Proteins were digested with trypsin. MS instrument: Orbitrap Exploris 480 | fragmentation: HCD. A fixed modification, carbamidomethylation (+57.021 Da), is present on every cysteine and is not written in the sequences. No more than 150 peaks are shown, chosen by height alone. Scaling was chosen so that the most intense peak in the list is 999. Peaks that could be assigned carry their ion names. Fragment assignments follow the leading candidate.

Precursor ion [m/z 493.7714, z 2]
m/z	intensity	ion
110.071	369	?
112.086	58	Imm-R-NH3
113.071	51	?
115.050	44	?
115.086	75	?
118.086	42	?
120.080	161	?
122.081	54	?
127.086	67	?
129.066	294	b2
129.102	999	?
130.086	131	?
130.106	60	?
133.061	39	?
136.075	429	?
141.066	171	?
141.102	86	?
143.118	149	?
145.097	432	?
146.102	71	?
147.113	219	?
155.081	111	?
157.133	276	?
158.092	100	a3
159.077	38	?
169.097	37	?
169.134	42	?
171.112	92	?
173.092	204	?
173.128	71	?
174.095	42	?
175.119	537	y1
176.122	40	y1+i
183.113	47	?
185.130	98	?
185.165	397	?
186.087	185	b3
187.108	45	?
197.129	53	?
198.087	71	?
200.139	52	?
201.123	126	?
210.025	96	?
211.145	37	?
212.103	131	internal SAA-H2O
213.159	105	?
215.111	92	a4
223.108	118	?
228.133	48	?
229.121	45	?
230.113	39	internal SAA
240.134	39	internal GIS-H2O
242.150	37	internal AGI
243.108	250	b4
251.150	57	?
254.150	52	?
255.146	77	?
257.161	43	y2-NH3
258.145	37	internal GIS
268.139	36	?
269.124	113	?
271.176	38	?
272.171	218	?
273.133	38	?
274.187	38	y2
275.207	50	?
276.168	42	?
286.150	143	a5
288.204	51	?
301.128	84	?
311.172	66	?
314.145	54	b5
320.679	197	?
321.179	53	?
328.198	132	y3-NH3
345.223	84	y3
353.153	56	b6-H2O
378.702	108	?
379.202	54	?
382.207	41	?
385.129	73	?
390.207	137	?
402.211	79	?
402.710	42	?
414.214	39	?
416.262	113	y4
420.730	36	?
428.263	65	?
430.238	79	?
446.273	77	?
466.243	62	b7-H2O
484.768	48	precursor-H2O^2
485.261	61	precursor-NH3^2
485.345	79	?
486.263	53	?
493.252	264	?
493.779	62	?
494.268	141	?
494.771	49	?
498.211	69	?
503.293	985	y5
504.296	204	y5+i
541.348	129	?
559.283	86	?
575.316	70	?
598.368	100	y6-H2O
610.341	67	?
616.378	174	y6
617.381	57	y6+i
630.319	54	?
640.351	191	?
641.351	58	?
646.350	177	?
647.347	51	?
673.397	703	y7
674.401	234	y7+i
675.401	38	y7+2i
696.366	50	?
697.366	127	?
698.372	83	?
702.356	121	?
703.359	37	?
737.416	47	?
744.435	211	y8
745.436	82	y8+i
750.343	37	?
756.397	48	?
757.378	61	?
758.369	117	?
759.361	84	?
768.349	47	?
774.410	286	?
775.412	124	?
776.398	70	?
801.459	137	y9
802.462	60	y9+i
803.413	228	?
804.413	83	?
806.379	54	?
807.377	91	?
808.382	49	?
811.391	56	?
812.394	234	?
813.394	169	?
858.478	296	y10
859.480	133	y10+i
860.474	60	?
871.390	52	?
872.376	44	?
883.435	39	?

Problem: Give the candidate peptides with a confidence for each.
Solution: GAGGAGISAAVR
ID confidence: near certain, 99%

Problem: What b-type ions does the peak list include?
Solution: b2, b3, b4 and b5.

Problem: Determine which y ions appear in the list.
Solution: y1, y2, y3, y4, y5, y6, y7, y8, y9 and y10.